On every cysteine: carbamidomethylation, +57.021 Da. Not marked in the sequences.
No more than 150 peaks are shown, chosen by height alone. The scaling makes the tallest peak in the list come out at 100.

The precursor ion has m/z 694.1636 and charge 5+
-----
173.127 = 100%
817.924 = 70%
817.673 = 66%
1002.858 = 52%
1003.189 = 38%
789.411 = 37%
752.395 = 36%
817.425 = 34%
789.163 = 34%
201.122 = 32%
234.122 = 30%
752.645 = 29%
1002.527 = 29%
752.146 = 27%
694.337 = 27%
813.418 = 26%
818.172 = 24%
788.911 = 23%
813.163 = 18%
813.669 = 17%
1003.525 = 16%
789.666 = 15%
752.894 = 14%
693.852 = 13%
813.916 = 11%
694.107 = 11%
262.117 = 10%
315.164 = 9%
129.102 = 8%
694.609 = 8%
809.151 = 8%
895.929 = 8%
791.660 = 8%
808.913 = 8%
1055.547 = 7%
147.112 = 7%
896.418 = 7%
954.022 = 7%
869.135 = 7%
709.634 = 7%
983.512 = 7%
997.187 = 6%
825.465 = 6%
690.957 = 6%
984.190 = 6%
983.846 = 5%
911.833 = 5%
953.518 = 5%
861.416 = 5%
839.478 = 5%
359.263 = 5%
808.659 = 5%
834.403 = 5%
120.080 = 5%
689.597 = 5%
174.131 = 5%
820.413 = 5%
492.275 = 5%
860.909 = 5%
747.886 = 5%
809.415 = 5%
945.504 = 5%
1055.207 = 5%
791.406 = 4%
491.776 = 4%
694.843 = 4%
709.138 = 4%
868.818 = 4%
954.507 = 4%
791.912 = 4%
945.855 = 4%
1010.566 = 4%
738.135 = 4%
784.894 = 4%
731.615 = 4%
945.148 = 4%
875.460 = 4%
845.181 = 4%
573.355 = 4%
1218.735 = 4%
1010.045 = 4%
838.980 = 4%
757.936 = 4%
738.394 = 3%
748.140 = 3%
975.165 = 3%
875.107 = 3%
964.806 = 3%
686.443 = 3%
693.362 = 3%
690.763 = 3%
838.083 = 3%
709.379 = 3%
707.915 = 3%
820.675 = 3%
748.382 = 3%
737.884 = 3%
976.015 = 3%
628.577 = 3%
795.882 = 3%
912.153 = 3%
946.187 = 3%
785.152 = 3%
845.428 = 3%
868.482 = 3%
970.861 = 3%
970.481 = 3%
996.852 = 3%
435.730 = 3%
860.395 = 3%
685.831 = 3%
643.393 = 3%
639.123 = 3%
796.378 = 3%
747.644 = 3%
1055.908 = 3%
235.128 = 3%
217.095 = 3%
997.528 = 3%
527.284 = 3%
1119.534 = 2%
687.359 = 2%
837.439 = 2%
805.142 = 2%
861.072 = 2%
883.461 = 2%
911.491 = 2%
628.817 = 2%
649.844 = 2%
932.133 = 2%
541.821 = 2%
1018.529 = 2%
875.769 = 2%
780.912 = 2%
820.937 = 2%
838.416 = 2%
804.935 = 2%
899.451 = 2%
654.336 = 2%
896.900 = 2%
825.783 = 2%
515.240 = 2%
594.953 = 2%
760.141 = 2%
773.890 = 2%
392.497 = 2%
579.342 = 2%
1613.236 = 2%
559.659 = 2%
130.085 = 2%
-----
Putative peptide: TVNFGDTEEAKKQINDYVEKGTQGKIVDLVK
Conf.: secure
Chemical formula: C152H248N40O52 | Calculated monoisotopic mass: 3465.7991 Da | Share of listed intensity explained: 30% | Protein match: Alpha-1-antitrypsin (SERPINA1, P01009) | Neutral mass: 3465.782 Da | Order not fixed by the main ion series: T1-V2, D6-T7, A10-Q13, N15-D16, Y17-V18, G21-K25, V27-D28, L29-V30
Interpreted peaks: y1+ 147.11, y3+ 359.26, y5+ 573.36, y6+ 686.44, y11++ 579.34, y12++ 643.39, y13++ 707.92, y15++ 838.98, y15+++ 559.66, y17++ 953.52, y18++ 1010.05, y22+++ 825.47, y23+++ 868.48, y24+++ 911.49, y26+++ 983.51, y27+++ 1002.53, b2+ 201.12, b3+ 315.16, b16++ 895.93, y1-H2O+ 129.10, y1-NH3+ 130.09, a2+ 173.13, parent-NH3^5 690.76, imm. F 120.08, a2+ 13C 174.13, y15++ 13C 839.48, y23+++ 13C 868.82, y24+++ 13C 911.83, y17++ 13C 954.02, y26+++ 13C 983.85, y26+++ 13C2 984.19, y27+++ 13C 1002.86, y27+++ 13C2 1003.19, y27+++ 13C3 1003.53

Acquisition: The biological source of the sample is Homo sapiens. Fragmentation used: HCD.